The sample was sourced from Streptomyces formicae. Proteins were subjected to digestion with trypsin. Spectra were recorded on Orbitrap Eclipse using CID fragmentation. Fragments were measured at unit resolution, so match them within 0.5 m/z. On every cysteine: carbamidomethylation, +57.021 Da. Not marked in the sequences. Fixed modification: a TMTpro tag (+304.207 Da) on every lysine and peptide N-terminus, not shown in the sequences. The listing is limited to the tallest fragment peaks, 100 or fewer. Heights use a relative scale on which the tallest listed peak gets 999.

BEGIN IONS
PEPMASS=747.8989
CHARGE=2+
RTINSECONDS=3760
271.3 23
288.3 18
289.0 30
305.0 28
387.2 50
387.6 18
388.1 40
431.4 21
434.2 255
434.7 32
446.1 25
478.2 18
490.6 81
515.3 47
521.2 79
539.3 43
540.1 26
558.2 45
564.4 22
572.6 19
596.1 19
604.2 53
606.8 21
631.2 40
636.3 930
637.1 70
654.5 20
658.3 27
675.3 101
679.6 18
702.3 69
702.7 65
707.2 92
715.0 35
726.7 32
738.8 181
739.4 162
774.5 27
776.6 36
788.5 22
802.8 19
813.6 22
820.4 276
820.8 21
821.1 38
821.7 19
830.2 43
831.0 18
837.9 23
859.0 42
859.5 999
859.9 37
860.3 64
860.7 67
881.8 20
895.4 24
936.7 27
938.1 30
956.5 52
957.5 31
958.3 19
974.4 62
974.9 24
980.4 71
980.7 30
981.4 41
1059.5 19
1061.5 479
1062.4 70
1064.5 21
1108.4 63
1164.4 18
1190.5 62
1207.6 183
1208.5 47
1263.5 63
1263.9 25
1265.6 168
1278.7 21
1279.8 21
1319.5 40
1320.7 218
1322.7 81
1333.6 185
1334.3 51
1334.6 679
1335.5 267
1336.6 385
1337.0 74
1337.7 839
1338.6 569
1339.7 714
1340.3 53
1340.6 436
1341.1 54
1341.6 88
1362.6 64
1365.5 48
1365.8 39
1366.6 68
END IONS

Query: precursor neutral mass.
1493.783 Da, obtained as 2 × (m/z − 1.00728).

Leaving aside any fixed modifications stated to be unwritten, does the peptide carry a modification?
No reportable modification.

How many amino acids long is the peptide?
10 residues in total.

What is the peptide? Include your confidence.
ESDAICQVIR
Probability: 0.99

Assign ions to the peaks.
y3 (387.2), b1 (434.2), y4 (515.3), b2 (521.2), b3 (636.3), b3 isotope (637.1), y5-NH3 (658.3), y5 (675.3), b4 (707.2), p-H2O 2+ (738.8), y6 (788.5), b5 (820.4), y7 (859.5), y8-H2O (956.5), y8 (974.4), b6 (980.4), y9 (1061.5), y9 isotope (1062.4), b7 (1108.4), b8-NH3 (1190.5), b8 (1207.6), b8 isotope (1208.5), b9 (1320.7)

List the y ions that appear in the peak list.
y3, y4, y5, y6, y7, y8 and y9.

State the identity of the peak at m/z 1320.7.
m/z 1320.7 is due to b9, that is, the first 9 residues (ESDAICQVI), charge 1+.

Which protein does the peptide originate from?
Ribosome-binding ATPase YchF (ychF, A0ABY3WKI1), residues 96 to 105.